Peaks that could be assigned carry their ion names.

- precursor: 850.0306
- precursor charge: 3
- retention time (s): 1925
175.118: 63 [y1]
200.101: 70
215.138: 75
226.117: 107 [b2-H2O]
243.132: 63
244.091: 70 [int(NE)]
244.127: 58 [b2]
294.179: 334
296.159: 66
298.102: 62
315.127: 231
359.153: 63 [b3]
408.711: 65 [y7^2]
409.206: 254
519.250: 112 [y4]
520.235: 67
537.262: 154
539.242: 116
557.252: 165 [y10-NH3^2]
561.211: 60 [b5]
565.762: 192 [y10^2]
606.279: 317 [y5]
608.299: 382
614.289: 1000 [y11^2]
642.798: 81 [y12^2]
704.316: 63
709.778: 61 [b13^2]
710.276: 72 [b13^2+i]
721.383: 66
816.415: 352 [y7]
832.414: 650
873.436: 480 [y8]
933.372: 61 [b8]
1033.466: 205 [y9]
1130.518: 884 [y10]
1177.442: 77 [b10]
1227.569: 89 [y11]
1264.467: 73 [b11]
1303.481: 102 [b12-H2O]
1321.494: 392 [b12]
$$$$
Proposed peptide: DKDSDKEDEDSGPPC[Carbamidomethyl]GPISTNER (prob. 99%)
Mods: carbamidomethylation on C15
Theoretical neutral mass: 2547.0667 Da
Precursor mass error: +1.3 ppm
Explained intensity: 66%

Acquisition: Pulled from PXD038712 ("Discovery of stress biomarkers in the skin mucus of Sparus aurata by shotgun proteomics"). Sampled organism(s): Sparus aurata. Recorded for this sample: material: skin mucus; treatment: repeated net-handling. For digestion, trypsin was used. Analysis was carried out on Q Exactive.